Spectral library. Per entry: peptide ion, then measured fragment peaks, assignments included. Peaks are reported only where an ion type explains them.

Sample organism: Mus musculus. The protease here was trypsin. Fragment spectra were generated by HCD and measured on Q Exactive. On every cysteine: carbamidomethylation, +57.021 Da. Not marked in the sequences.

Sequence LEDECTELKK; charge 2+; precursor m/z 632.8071
1) 102.055|0.32 "imm(E)"
2) 129.102|0.69 "y1-H2O"
3) 130.086|0.29 "y1-NH3"
4) 147.112|0.39 "y1"
5) 215.138|1.00 "a2"
6) 217.081|0.09 "internal ED-CO"
7) 243.133|0.41 "b2"
8) 245.076|0.13 "internal ED"
9) 275.206|0.21 "y2"
10) 358.160|0.20 "b3"
11) 388.290|0.13 "y3"
12) 511.743|0.09 "y8++"
13) 512.246|0.09 "y8++ isotope"
14) 517.331|0.08 "y4"
15) 567.260|0.18 "y9-H2O++"
16) 576.263|0.11 "y9++"
17) 778.410|0.21 "y6"
18) 889.434|0.10 "y7-H2O"
19) 907.452|0.23 "y7"
20) 1022.476|0.74 "y8"
21) 1151.523|0.28 "y9"
Confidence: 99%

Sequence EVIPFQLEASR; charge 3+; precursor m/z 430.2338
1) 102.055|0.14 "a1"
2) 120.080|0.42 "imm(F)"
3) 158.092|0.08 "y1-NH3"
4) 175.118|0.41 "y1"
5) 201.122|1.00 "a2"
6) 229.117|0.26 "b2"
7) 333.186|0.19 "y3"
8) 425.722|0.10 "y7++"
9) 465.244|0.08 "y8-H2O++"
10) 530.791|0.08 "y9++"
11) 850.436|0.14 "y7"
Confidence: 98%

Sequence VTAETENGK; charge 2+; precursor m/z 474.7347
1) 72.081|1.00 "imm(V)"
2) 74.060|0.08 "imm(T)"
3) 84.045|0.16 "imm(E-H2O)"
4) 84.081|0.31 "imm(K-NH3)"
5) 102.055|0.10 "imm(E)"
6) 129.102|0.26 "y1-H2O"
7) 130.086|0.07 "y1-NH3"
8) 145.097|0.07 "internal TA-CO"
9) 147.112|0.08 "y1"
10) 173.091|0.10 "internal TA"
11) 173.128|0.39 "a2"
12) 183.112|0.17 "b2-H2O"
13) 201.087|0.05 "internal AE"
14) 201.122|0.27 "b2"
15) 254.148|0.09 "b3-H2O"
16) 318.176|0.16 "y3"
17) 447.219|0.13 "y4"
18) 548.266|0.17 "y5"
19) 677.308|0.15 "y6"
20) 730.329|0.05 "y7-H2O"
21) 748.345|0.41 "y7"
22) 849.393|0.15 "y8"
Confidence: 99%

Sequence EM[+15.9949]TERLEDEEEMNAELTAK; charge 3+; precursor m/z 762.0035
1) 213.086|0.19 "b2-CH4SO"
2) 218.149|0.31 "y2"
3) 241.081|0.29 "internal EE-H2O"
4) 245.076|0.29 "internal ED"
5) 259.074|0.32 "b2-H2O"
6) 259.092|0.23 "internal EE"
7) 277.084|0.15 "b2"
8) 315.129|0.15 "internal NAE"
9) 319.197|0.60 "y3"
10) 374.117|0.14 "internal EDE"
11) 432.281|0.49 "y4"
12) 561.323|0.43 "y5"
13) 632.360|0.65 "y6"
14) 645.265|0.19 "b5-H2O"
15) 729.376|0.20 "y7-NH3"
16) 746.402|1.00 "y7"
17) 758.346|0.24 "b6-H2O"
18) 877.443|0.72 "y8"
19) 887.391|0.38 "b7-H2O"
20) 905.401|0.14 "b7"
21) 956.429|0.19 "b8-CH4SO"
22) 1002.420|0.55 "b8-H2O"
23) 1004.458|0.30 "y17++"
24) 1006.485|0.48 "y9"
25) 1020.429|0.15 "b8"
26) 1131.461|0.45 "b9-H2O"
27) 1135.525|0.18 "y10"
28) 1149.472|0.18 "b9"
29) 1260.503|0.27 "b10-H2O"
30) 1278.514|0.18 "b10"
31) 1389.549|0.25 "b11-H2O"
32) 1407.550|0.21 "b11"
Confidence: 99%